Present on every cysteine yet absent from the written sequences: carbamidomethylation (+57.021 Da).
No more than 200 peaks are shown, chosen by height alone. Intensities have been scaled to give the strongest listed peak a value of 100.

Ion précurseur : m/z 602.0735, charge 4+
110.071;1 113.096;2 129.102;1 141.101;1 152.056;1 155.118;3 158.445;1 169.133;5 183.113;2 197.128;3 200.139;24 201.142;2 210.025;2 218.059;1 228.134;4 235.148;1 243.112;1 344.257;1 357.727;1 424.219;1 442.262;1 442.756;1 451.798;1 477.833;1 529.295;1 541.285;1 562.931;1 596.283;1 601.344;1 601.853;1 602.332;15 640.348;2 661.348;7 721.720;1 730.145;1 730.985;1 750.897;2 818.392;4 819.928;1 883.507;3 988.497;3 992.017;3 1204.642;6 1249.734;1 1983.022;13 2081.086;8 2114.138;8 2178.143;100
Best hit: NIPVGSTVHNVEM[Oxidation]KPGKGGQLAR [tentative, 60%]
Explained peaks:
2178.143,y21
200.139,a2
2081.086,y20
2114.138,y21-CH4SO
661.348,y19^3
169.133,int. PV-CO
228.134,b2
197.128,int. PV
883.507,y9
750.897,y14^2
201.142,a2+i
442.262,y9^2
110.071,imm H

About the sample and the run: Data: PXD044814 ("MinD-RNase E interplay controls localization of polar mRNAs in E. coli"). The sample comes from Escherichia coli. Sample details: strain: chi1488 (minicell-producing); material: minicells (cell poles); extract: anti-GFP pull-down of MS2-GFP-bound RNA, on-bead tryptic digest. The protease here was trypsin. Which instrument? Q Exactive Plus. The software merged each recognised isotope cluster into one peak at charge 1.